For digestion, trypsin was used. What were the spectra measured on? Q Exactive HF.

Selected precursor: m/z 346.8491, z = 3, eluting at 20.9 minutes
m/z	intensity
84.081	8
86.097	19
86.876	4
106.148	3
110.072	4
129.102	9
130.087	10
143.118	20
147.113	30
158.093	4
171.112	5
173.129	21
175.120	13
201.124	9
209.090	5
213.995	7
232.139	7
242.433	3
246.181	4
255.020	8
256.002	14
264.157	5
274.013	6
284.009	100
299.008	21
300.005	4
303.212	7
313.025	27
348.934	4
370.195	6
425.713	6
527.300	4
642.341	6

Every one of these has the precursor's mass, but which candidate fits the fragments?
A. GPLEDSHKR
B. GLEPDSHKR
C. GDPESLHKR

GLEPDSHKR, labeled B. Matched b and y ions per candidate: 5 for A, 7 for B and 2 for C.

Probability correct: 0.99
Matched peaks:
y1 +R	175.120
y2 +K	303.212
y4 +SH	527.300
y4++	264.157
y5 +D	642.341
y6++ +P	370.195
b2 +GL	171.112
y1-NH3	158.093
y7-H2O++	425.713
a2	143.118
imm. K-NH3	84.081
imm. L/I	86.097
imm. H	110.072